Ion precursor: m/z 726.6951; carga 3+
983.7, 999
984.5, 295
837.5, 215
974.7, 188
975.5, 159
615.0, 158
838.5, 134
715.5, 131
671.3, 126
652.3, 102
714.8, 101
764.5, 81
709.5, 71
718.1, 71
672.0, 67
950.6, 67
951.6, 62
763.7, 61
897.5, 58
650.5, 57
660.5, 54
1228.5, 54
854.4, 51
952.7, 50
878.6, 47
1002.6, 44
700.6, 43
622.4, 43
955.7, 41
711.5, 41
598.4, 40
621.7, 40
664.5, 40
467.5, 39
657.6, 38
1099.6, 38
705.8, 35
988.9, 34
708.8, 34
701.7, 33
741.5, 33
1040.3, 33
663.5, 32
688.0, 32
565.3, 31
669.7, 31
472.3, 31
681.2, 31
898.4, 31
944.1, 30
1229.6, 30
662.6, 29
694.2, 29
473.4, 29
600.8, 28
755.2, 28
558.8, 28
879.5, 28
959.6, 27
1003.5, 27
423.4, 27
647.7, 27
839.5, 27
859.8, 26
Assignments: b5 = 472.3, b12(2+) = 615.0, y5 = 652.3, b13(2+) = 671.3, y7 = 837.5, y7 13C = 838.5, b17(2+) = 878.6, y16(2+) = 897.5, y8 = 950.6, y18-H2O(2+) = 974.7, y18(2+) = 983.7, b19(2+) = 1002.6, b11 = 1099.6, b12 = 1228.5, b12 13C = 1229.6
Suggested sequence: VIGN(+0.98)SGDKVDIELNANDFTR
Match confidence: 0.90
Formula: C92H148N26O35; Calculated monoisotopic mass: 2177.0600 Da; Matched intensity: 48%; Backbone bonds with an ion: 9 of 19; Measured neutral mass: 2177.063 Da

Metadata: Species listed for the study: Bathymodiolus thermophilus and Bathymodiolus azoricus. Recorded for this sample: material: gill tissue. Enzymatic digestion was performed using trypsin. Fragments were measured at unit resolution, so match them within 0.5 m/z.